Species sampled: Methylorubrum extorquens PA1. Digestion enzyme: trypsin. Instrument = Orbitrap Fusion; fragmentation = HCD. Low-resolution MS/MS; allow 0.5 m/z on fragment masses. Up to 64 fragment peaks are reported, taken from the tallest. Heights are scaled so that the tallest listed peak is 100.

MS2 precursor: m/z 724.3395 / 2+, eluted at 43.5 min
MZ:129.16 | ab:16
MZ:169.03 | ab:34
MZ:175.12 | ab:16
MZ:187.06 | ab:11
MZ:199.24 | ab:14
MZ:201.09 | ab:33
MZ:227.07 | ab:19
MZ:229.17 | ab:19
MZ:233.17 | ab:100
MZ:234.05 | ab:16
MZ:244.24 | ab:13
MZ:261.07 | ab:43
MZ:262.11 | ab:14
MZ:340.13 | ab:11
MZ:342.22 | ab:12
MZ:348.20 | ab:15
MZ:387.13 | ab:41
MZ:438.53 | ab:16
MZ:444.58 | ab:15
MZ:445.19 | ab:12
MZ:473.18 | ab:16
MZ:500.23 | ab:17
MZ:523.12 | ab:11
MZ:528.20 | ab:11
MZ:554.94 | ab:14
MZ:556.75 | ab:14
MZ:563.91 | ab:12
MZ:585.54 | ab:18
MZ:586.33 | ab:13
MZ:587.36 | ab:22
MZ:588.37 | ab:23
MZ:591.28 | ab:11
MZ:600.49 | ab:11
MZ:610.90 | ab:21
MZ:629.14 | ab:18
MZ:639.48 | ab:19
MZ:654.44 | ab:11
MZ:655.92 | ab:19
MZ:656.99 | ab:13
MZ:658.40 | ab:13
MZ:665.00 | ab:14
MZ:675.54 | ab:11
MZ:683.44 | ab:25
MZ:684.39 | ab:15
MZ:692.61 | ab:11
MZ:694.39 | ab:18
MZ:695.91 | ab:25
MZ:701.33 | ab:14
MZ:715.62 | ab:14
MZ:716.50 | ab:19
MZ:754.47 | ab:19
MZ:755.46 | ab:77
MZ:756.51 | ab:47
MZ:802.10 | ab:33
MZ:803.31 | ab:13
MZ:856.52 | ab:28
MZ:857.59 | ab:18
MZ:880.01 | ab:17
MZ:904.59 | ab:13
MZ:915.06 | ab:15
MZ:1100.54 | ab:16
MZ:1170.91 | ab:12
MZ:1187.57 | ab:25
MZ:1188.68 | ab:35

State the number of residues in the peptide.
13 residues long.

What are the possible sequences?
M(ox)LSDETPASLPDR 0.99

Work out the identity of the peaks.
175.12 y1 | 387.13 y3 | 500.23 y4 | 587.36 y5 | 658.40 y6 | 755.46 y7 | 856.52 y8 | 1100.54 y10 | 1187.57 y11 | 261.07 b2 | 348.20 b3 | 445.19 b4-H2O | 233.17 a2 | 715.62 precursor-H2O++ | 756.51 y7 isotope | 857.59 y8 isotope

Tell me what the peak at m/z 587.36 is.
The ion observed at m/z 587.36 is y5. It represents the last 5 residues (SLPDR), charge 1+.

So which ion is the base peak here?
Peak m/z 233.17 -> a2: the first 2 residues (ML), charge 1+, minus CO.

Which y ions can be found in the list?
y1, y3, y4, y5, y6, y7, y8, y10 and y11.